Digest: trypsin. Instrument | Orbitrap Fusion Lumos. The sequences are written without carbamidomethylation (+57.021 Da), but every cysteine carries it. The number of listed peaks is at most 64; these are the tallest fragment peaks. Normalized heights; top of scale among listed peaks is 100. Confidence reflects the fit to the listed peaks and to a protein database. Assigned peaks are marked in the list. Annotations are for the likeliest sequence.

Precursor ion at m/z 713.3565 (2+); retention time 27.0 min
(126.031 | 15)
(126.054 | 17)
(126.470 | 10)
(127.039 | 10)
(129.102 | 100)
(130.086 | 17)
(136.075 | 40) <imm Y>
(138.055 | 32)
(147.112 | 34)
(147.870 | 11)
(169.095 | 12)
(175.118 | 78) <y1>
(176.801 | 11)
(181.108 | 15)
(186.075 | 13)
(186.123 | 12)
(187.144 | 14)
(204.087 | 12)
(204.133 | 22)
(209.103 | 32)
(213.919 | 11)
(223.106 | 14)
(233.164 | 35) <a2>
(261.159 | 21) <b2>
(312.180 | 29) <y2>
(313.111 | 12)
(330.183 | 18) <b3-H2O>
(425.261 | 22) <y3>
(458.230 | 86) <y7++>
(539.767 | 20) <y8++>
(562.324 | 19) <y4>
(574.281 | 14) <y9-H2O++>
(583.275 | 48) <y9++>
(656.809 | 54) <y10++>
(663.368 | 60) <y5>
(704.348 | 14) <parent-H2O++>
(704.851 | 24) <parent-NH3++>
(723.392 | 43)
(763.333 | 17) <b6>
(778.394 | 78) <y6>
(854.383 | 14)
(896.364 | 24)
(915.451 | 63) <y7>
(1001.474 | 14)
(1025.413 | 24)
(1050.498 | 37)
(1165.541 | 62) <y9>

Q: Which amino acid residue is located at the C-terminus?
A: Arginine, written R.

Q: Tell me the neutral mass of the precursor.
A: Multiplying (m/z − 1.00728) by 2 gives a neutral mass of 1424.698 Da.

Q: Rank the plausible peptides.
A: LFSYHDTHLHR (very strong)

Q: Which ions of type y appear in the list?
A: y1, y2, y3, y4, y5, y6, y7, y8, y9 and y10.